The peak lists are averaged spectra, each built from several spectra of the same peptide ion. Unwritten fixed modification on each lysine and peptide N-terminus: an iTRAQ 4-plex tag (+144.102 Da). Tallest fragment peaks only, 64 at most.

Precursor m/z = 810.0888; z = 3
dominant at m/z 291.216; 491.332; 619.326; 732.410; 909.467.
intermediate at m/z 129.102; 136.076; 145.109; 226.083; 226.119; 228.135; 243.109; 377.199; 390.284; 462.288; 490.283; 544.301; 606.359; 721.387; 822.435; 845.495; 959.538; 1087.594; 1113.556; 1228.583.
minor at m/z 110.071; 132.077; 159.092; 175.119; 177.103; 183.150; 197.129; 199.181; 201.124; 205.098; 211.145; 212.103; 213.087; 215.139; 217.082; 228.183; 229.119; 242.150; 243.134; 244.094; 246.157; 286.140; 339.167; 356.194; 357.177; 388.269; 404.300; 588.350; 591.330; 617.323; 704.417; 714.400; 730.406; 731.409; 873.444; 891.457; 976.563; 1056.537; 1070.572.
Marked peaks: 145.109 cleaved tag, 177.103 internal-GF-28, 201.124 internal-TV, 205.098 internal-GF, 215.139 internal-LE-28, 217.082 internal-TD, 228.135 internal-LN, 229.119 internal-LD, 242.150 internal-QL, 243.109 internal-NQ, 243.134 internal-LE, 246.157 b1, 286.140 internal-LDG, 291.216 y1, 356.194 internal-LNQ, 357.177 internal-QLD, 377.199 b2, 390.284 y2, 462.288 a3, 490.283 b3, 491.332 y3, 588.350 y4-18, 591.330 a4, 606.359 y4, 619.326 b4, 704.417 a5, 714.400 b5-18, 721.387 y5, 732.410 b5, 822.435 y6, 845.495 b6, 891.457 y7-18, 909.467 y7, 959.538 b7, 1056.537 y8, 1070.572 b8-17, 1087.594 b8, 1113.556 y9, 1228.583 y10
Shortlist:
* TMLELLNQLDGFSTDDTVK (secure)
PTMs: only the fixed ones | Order taken from the database: none

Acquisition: This sample is of Plasmodium falciparum origin. Peptide fragmentation: HCD.